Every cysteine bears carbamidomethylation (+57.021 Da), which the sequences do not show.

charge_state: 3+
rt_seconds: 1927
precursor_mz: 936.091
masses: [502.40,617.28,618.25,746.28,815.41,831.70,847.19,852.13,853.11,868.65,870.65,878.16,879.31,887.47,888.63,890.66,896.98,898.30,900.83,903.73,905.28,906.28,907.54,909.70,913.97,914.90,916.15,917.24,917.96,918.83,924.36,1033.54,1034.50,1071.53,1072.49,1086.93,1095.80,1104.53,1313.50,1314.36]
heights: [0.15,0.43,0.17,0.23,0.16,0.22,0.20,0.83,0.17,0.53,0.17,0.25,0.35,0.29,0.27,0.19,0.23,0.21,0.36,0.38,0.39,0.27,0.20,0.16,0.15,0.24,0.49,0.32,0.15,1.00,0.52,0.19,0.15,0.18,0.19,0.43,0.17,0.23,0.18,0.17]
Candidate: VCYLDEYQGNAGANFAVSTEN(+0.98)GGLGAK, 85% / other, 15%
Elemental formula: C120H180N32O44S | Bond coverage: 7 of 26 | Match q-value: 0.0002 | Measured neutral mass: 2805.251 Da
Peak annotations: 502.40 [y6], 617.28 [y7], 746.28 [y8], 1033.54 [y11], 1104.53 [y12], 868.65 [y19++], 1071.53 [b8], 1313.50 [b11], 852.13 [b15++], 887.47 [b16++], 1095.80 [b20++], 618.25 [y7 iso1], 1034.50 [y11 iso1], 1314.36 [b11 iso1]

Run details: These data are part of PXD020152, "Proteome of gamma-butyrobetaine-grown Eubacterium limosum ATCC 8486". The sample comes from Eubacterium limosum. Sample details: strain: ATCC 8486; genome: CP019962.1; material: cells; treatment: gamma-butyrobetaine as growth substrate; dose: 50 mM; medium: defined anaerobic low salt medium. Digestion of the proteins employed trypsin. Measured on Orbitrap Fusion. Fragment tolerance: 0.5 m/z.